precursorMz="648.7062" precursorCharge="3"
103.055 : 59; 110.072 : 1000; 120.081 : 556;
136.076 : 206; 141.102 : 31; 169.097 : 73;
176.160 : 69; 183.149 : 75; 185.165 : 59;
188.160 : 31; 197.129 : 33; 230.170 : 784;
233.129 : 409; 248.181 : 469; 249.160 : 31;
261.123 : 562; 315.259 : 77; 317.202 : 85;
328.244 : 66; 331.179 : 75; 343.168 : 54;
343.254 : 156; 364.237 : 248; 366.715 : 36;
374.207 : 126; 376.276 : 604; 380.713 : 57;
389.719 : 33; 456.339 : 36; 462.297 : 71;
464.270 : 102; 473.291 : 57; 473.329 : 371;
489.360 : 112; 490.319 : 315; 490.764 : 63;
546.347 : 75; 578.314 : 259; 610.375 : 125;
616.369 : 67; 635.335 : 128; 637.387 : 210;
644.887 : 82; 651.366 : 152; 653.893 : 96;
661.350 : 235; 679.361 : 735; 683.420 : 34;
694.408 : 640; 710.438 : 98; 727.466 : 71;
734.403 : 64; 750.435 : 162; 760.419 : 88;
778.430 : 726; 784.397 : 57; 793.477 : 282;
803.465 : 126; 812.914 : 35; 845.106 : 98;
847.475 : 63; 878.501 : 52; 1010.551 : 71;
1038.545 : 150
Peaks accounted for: 376.276 -> y_1 +K[+229.1629], 490.319 -> y_2 +N, 637.387 -> y_3 +F, 694.408 -> y_4 +G, 793.477 -> y_5 +V, 317.202 -> b_1 +[+229.1629]-S, 464.270 -> b_2 +F, 578.314 -> b_3 +N, 679.361 -> b_4 +T, 778.430 -> b_5 +V, 1038.545 -> b_7 +PY, 473.291 -> y_2-NH3, 661.350 -> b_4-H2O, 760.419 -> b_5-H2O, 651.366 -> a_4, 750.435 -> a_5, 1010.551 -> a_7, 197.129 -> int VP, 233.129 -> int PY-CO, 261.123 -> int PY, 374.207 -> int PYI, 120.081 -> imm. F, 136.076 -> imm. Y, 230.170 -> whole tag
Peptide matches:
#1 [+229.1629]-SFNTVPYIVGFNK[+229.1629] [99%]
Elemental formula: C87[13C]8H144N18[15N]2O23
Calculated monoisotopic mass: 1943.0922 Da
Precursor error: +2.3 ppm
From protein: Carboxylesterase 1C (Ces1c, P23953)
Residues: 328-340
Precursor neutral mass: 1943.097 Da
Residues the ladder does not order: P6-Y7

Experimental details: The origin of the sample is Mus musculus. The sample: strain: C57BL/6J; material: heart left ventricle. Digestion protease: trypsin. Mass spectrometer: Q Exactive. Fragmentation method: HCD.